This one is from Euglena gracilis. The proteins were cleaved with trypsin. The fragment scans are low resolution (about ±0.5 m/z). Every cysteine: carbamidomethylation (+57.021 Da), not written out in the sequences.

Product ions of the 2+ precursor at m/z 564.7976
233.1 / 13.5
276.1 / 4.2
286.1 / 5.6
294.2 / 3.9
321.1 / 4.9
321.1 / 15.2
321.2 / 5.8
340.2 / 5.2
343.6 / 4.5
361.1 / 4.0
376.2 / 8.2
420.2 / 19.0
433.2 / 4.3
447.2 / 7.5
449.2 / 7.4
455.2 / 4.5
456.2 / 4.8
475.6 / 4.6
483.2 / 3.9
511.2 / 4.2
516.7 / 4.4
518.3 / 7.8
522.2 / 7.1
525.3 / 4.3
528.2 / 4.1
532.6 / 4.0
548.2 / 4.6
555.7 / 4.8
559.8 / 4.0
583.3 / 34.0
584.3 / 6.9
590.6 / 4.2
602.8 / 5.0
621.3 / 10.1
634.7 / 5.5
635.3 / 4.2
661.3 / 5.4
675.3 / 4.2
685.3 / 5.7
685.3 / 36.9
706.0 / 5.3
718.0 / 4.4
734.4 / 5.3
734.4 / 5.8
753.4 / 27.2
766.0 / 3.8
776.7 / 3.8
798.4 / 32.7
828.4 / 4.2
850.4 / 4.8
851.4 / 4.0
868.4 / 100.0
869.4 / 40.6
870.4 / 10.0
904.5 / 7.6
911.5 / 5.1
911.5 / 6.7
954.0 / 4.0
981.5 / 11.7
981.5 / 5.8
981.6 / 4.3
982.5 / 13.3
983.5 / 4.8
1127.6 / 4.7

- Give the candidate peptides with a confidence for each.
  FLDGIYVSSK
Confidence: 99%
Other possibilities: none in contention

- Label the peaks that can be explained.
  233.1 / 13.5 a(2)
276.1 / 4.2 unassigned
286.1 / 5.6 unassigned
294.2 / 3.9 unassigned
321.1 / 4.9 unassigned
321.1 / 15.2 y(3)
321.2 / 5.8 unassigned
340.2 / 5.2 unassigned
343.6 / 4.5 unassigned
361.1 / 4.0 unassigned
376.2 / 8.2 b(3)
420.2 / 19.0 y(4)
433.2 / 4.3 b(4)
447.2 / 7.5 unassigned
449.2 / 7.4 unassigned
455.2 / 4.5 unassigned
456.2 / 4.8 unassigned
475.6 / 4.6 unassigned
483.2 / 3.9 unassigned
511.2 / 4.2 unassigned
516.7 / 4.4 unassigned
518.3 / 7.8 a(5)
522.2 / 7.1 unassigned
525.3 / 4.3 unassigned
528.2 / 4.1 b(5)-18
532.6 / 4.0 unassigned
548.2 / 4.6 unassigned
555.7 / 4.8 unassigned
559.8 / 4.0 unassigned
583.3 / 34.0 y(5)
584.3 / 6.9 y(5) M+1
590.6 / 4.2 unassigned
602.8 / 5.0 unassigned
621.3 / 10.1 unassigned
634.7 / 5.5 unassigned
635.3 / 4.2 unassigned
661.3 / 5.4 unassigned
675.3 / 4.2 unassigned
685.3 / 5.7 unassigned
685.3 / 36.9 unassigned
706.0 / 5.3 unassigned
718.0 / 4.4 unassigned
734.4 / 5.3 unassigned
734.4 / 5.8 unassigned
753.4 / 27.2 y(7)
766.0 / 3.8 unassigned
776.7 / 3.8 unassigned
798.4 / 32.7 unassigned
828.4 / 4.2 unassigned
850.4 / 4.8 y(8)-18
851.4 / 4.0 unassigned
868.4 / 100.0 y(8)
869.4 / 40.6 y(8) M+1
870.4 / 10.0 unassigned
904.5 / 7.6 unassigned
911.5 / 5.1 unassigned
911.5 / 6.7 unassigned
954.0 / 4.0 unassigned
981.5 / 11.7 y(9)
981.5 / 5.8 unassigned
981.6 / 4.3 unassigned
982.5 / 13.3 b(9)
983.5 / 4.8 b(9) M+1
1127.6 / 4.7 unassigned